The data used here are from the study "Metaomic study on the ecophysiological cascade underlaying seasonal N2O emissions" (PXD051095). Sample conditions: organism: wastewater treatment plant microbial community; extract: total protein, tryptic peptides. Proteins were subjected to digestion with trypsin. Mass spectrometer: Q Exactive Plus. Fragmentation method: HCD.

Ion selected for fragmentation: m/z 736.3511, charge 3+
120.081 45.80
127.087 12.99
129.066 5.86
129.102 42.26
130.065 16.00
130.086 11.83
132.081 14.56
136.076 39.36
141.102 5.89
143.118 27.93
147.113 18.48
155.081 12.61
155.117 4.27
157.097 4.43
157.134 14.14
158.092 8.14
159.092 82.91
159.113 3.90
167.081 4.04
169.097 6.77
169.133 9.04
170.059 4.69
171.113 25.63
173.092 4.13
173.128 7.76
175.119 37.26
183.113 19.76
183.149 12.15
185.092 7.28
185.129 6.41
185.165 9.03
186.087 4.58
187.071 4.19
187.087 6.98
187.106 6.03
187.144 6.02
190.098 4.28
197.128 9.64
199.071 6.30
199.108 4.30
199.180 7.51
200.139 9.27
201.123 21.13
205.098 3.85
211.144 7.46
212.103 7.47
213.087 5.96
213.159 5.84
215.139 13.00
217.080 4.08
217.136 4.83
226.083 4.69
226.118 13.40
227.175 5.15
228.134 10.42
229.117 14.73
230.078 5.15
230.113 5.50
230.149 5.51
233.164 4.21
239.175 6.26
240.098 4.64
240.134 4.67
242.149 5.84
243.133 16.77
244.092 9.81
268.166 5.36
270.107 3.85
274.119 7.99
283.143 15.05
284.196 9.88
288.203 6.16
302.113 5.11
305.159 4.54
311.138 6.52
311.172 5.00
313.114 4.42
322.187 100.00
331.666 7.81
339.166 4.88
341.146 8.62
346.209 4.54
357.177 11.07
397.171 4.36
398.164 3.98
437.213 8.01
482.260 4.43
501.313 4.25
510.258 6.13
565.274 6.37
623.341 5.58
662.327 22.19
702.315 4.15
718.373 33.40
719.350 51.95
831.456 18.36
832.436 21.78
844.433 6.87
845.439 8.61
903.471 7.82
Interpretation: LDWSDQTKNDTAIGPQDFR (firm)
Modifications: none
Formula: C95H143N27O34
Monoisotopic mass: 2206.0291 Da
Intensity explained: 40%
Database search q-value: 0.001
Stretches of unproven order: L1-D2, W3-T11
Interpreted peaks: 120.081 = imm F, 158.092 = y(1)-NH3, 159.092 = imm W, 175.119 = y(1), 201.123 = a(2), 229.117 = b(2), 242.149 = AIG internal, 268.166 = IGP internal, 283.143 = y(4) 2+, 305.159 = y(2)-NH3, 322.187 = y(2), 331.666 = y(5) 2+, 341.146 = PQD internal, 398.164 = GPQD internal, 437.213 = y(3), 565.274 = y(4), 662.327 = y(5), 702.315 = y(6)-NH3, 719.350 = y(6), 832.436 = y(7), 903.471 = y(8)